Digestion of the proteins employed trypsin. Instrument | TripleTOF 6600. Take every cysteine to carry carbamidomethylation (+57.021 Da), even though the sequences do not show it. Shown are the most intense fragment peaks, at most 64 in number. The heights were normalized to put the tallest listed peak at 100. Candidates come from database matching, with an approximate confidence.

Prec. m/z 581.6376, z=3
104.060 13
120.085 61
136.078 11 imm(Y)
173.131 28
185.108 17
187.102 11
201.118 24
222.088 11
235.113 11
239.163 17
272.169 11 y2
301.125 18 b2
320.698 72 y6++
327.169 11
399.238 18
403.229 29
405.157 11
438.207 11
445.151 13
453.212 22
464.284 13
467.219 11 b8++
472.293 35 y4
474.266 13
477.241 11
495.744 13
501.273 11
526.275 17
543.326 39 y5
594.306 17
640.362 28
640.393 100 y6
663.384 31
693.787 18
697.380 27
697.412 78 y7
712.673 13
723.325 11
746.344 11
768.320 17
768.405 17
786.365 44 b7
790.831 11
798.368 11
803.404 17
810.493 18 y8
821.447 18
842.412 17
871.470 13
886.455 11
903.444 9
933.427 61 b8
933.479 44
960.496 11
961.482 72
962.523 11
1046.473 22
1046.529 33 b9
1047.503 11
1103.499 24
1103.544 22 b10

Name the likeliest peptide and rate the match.
YHPVGTMFLGPAVTPR (almost certain, 99%)

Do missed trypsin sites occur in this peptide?
The peptide contains none.

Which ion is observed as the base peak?
The peak at m/z 640.393 belongs to y6, i.e. the last 6 residues (PAVTPR), charge 1+.